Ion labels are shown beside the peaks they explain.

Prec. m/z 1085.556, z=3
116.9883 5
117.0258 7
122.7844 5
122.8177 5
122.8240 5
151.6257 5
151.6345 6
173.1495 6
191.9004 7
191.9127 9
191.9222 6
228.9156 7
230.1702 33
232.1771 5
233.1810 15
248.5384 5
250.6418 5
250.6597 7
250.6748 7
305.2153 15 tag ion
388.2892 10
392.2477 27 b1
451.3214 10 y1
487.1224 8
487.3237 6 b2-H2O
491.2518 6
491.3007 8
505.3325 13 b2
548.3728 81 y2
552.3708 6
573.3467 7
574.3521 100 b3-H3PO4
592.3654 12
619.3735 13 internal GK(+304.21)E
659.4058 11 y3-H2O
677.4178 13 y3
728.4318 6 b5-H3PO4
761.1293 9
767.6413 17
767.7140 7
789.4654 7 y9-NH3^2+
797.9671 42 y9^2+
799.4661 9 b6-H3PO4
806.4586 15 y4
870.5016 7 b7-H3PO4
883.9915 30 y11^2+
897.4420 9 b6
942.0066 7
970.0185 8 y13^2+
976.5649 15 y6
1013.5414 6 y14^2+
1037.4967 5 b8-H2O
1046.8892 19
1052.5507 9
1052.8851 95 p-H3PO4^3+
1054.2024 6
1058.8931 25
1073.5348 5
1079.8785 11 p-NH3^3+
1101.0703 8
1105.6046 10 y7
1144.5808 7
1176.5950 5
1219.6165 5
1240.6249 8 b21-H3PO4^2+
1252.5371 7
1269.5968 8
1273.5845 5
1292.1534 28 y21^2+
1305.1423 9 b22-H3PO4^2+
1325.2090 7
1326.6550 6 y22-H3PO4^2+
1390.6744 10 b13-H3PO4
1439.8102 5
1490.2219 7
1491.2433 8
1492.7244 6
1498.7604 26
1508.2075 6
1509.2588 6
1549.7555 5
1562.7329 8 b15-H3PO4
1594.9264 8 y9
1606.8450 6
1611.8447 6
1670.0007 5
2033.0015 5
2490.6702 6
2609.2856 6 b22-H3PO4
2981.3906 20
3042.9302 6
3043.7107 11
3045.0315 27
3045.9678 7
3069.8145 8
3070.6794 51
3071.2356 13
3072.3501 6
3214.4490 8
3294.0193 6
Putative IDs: {"(+304.21)-SLS(+79.97)PGAASSSSGDGDGK(+304.21)EGLEEPK(+304.21)": 0.99}
Modifications: a TMTpro tag on the N-terminus, phosphorylation on S3, a TMTpro tag on K17 and a TMTpro tag on K24
Formula: C115[13C]21H224N29[15N]6O53P
Matched intensity: 51%
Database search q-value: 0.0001
From protein: Zinc finger protein AEBP2 (Aebp2, Q9Z248)
Residues: 129-152
Taxon: Mus musculus
Observed mass: 3253.646 Da
Stretches of unproven order: P4-A6, A7-S10, G12-D13, G14-D15, G16-K17, G19-L20

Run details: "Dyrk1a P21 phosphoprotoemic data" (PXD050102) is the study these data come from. The sample was prepared from Mus musculus. Sample conditions: material: whole brain; time: postnatal day 21; extract: phosphopeptide immunoaffinity enrichment. Proteins were subjected to digestion with trypsin. Tandem mass spectra were obtained on Orbitrap Fusion by means of HCD fragmentation.